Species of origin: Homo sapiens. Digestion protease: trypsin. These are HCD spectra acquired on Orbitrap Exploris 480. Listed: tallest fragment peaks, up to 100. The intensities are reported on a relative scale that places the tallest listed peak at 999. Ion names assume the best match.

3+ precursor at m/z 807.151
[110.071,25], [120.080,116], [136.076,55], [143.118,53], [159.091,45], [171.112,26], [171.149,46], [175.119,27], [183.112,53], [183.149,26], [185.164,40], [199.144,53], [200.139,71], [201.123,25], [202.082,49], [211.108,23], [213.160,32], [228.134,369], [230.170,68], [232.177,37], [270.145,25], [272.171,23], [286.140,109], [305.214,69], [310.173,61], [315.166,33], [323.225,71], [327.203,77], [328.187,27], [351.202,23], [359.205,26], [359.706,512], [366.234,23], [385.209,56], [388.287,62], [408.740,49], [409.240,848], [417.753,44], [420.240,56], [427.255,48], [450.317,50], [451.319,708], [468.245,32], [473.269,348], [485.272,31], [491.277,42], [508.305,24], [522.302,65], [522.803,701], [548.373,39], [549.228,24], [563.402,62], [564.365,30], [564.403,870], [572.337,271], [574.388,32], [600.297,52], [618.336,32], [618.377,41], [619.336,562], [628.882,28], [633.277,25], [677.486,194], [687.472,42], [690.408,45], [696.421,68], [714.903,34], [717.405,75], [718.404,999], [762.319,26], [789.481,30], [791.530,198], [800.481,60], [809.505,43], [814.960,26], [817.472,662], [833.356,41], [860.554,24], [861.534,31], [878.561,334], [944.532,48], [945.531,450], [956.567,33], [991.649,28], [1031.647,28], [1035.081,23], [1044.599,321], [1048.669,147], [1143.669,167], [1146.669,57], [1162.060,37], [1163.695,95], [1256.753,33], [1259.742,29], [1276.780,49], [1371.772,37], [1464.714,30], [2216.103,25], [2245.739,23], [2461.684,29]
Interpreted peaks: y1 +K(tmtpro) at 451.319 | y2 +L at 564.403 | y3 +I at 677.486 | y4 +N at 791.530 | y5 +S at 878.561 | y6 +L at 991.649 | y7 +G at 1048.669 | y8 +D at 1163.695 | y9 +L at 1276.780 | b1 +(tmtpro)-D at 420.240 | b2 +A at 491.277 | b3 +Q at 619.336 | b4 +V at 718.404 | b5 +V at 817.472 | b6 +Q at 945.531 | b7 +V at 1044.599 | b8 +V at 1143.669 | b9 +L at 1256.753 | b10 +D at 1371.772 | y5-H2O at 860.554 | y5-NH3 at 861.534 | y7-NH3 at 1031.647 | y8-NH3 at 1146.669 | y9-NH3 at 1259.742 | y15-NH3++ at 956.567 | b2-H2O at 473.269 | a4 at 690.408 | a5 at 789.481 | int GL-CO at 143.118 | int GL at 171.112 | int VV-CO at 171.149 | int LS-H2O at 183.112 | int VL-CO at 185.164 | int VV at 199.144 | int QV-CO at 200.139 | int LS at 201.123 | int SN at 202.082 | int VL at 213.160 | int QV at 228.134 | int LDG at 286.140 | int LSN at 315.166 | int QVV at 327.203 | int VLD at 328.187 | int VLDG at 385.209 | int VVLD at 427.255 | whole tag at 305.214
Putative peptide: (tmtpro)-DAQVVQVVLDGLSNILK(tmtpro)
Est. probability: 0.99
Modifications: a TMTpro tag on the N-terminus and a TMTpro tag on K17; Chemical formula: C96[13C]14H189N23[15N]4O32; Monoisotopic mass: 2418.4343 Da; Bonds covered: 16 of 16; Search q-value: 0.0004; Organism: Homo sapiens; Order taken from the database: none